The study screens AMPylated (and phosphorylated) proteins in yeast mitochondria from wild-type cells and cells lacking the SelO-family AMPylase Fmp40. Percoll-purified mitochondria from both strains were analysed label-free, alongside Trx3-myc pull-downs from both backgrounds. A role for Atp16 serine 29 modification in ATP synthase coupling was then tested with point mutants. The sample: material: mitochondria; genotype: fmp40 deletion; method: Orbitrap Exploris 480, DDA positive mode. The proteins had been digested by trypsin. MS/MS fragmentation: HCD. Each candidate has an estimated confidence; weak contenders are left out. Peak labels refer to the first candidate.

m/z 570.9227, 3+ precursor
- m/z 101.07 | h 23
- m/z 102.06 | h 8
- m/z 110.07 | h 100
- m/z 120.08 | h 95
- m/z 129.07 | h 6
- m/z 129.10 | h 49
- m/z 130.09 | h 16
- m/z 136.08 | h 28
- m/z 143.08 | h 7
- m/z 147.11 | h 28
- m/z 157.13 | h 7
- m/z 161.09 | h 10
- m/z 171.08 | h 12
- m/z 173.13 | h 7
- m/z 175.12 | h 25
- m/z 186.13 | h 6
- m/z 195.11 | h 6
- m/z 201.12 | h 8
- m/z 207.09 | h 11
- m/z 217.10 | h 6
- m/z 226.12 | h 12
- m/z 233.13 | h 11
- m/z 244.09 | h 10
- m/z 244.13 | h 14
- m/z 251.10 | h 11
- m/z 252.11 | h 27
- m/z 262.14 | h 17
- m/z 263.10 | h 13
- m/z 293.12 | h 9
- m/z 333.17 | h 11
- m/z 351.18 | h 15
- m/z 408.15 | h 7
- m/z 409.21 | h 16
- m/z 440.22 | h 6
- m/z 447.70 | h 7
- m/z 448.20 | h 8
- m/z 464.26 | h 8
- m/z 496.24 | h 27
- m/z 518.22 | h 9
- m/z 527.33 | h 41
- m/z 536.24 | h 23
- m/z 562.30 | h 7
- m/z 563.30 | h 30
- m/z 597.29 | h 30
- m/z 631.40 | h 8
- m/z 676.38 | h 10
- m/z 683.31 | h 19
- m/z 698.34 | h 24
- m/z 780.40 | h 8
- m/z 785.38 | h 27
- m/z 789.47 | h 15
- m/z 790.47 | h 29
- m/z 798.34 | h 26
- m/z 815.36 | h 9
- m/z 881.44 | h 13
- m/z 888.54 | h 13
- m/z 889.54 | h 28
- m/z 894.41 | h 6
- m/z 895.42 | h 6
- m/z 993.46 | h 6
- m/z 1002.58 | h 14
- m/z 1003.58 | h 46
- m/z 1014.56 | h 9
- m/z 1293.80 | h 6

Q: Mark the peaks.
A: y1 +K = 147.11, y2 +D = 262.14, y3 +F = 409.21, y4 +S = 496.24, y5 +T = 597.29, y6 +T = 698.34, y7 +S = 785.38, b2 +KD = 244.13, b4 +YE = 536.24, b5 +F = 683.31, b6 +D = 798.34, y1-18 = 129.10, y1-17 = 130.09, y8-18 = 895.42, b2-18 = 226.12, b4-18 = 518.22, DYE internal = 408.15, imm(Q) = 101.07, imm(E) = 102.06, imm(F) = 120.08, imm(Y) = 136.08

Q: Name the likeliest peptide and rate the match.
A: KDYEFDQSTTSFDK
How sure: firm, 99%

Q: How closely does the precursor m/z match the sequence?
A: theoretical_mz=570.9213; error=+2.5 ppm.

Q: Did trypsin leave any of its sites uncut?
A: It contains 1, located after K1.

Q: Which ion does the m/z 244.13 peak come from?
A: You are looking at b2 at m/z 244.13, which corresponds to the first 2 residues (KD), charge 1+.

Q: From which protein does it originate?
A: Medium-chain fatty acid ethyl ester synthase/esterase 2 (EHT1, P38295), residues 114 to 127.